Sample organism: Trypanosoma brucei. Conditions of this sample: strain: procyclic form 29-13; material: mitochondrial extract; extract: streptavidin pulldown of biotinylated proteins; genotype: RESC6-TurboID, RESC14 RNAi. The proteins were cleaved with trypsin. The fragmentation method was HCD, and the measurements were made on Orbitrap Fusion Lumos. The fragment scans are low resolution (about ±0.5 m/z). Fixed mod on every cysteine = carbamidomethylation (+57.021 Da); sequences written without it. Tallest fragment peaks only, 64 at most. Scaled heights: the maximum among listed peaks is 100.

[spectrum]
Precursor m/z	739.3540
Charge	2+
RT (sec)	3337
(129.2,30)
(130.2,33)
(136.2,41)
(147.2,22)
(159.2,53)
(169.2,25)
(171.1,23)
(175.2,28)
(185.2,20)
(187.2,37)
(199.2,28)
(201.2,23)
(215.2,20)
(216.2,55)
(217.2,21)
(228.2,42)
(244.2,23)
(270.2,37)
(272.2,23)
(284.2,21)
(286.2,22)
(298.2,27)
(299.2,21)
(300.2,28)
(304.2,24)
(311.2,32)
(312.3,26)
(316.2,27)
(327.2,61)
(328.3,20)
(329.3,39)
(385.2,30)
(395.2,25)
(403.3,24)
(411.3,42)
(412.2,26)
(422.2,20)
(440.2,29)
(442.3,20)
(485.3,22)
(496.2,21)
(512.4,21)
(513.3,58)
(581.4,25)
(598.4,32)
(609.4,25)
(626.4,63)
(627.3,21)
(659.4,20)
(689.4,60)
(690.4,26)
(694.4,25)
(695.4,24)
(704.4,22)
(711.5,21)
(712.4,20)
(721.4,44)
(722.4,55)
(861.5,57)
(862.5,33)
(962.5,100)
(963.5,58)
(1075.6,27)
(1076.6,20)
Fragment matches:
962.5  y8
689.4  y5
963.5  y8 isotope
861.5  y7
159.2  a2
136.2  Y immonium
187.2  b2
270.2  b3-H2O
862.5  y7 isotope
385.2  b4-H2O
175.2  y1
1075.6  y9
690.4  y5 isotope
169.2  b2-H2O
403.3  b4
215.2  y2-NH3
1076.6  y9 isotope
Peptide candidates:
1. VSTDITGDYFFGR, confident, 99%
Modifications: none
Formula: C67H96N16O22
Precursor error: +3.3 ppm
Explained intensity: 33%
Bonds covered: 6 of 12
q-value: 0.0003
Protein match: Uncharacterized protein (Tb11.55.0010, Q386Y4)
Protein positions: 91-103
Order taken from the database: V1-S2, T3-D4, G7-D8, Y9-G12